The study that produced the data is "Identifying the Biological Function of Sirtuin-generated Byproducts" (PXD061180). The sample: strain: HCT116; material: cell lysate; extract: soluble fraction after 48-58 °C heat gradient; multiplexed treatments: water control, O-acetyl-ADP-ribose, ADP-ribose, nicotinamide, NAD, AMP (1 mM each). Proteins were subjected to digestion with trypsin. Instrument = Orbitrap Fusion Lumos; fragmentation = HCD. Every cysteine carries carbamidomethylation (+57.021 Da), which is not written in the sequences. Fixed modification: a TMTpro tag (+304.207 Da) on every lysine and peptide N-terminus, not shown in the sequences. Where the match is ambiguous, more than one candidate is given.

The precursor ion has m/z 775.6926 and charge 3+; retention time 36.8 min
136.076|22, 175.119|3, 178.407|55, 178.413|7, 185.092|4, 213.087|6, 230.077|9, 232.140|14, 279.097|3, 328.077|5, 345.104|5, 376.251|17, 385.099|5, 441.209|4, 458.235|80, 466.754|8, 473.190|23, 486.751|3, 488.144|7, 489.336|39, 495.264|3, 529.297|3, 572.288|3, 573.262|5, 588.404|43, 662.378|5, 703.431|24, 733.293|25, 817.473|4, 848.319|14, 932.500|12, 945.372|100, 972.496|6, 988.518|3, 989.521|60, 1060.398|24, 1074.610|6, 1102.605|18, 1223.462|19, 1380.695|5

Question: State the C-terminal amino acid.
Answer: Arginine, i.e. R.

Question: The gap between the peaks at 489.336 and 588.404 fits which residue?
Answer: The match is valine (V): gap 99.068, residue mass 99.068.

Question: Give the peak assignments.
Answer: y8 at 945.372 | y4 at 458.235 | b7 at 989.521 | b3 at 588.404 | b2 at 489.336 | y6 at 733.293 | b4 at 703.431 | y9 at 1060.398 | y8++ at 473.190 | imm Y at 136.076 | y10 at 1223.462 | b8 at 1102.605 | b1 at 376.251 | y2 at 232.140 | y7 at 848.319 | b6 at 932.500 | DN internal at 230.077 | DPDC internal at 488.144 | a8 at 1074.610 | DP internal at 213.087 | b7-NH3 at 972.496 | b10 at 1380.695 | DND internal at 345.104 | y5 at 573.262 | y4-NH3 at 441.209 | b5 at 817.473 | DP-CO internal at 185.092 | y1 at 175.119 | YD internal at 279.097

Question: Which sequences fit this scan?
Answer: ALVDNDGLYDPDCDPEGR
Estimated probability: 99%
Other possibilities: n/a

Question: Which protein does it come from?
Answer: Tumor-associated calcium signal transducer 2 (TACSTD2, P09758), residues 96 to 113.

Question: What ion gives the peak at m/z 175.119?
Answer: Peak m/z 175.119 -> y1: the last residue (R), charge 1+.

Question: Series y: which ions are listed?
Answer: y1, y2, y4, y5, y6, y7, y8, y9 and y10.

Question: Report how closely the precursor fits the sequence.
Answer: Against the calculated m/z of 775.6923, the error is +0.4 ppm.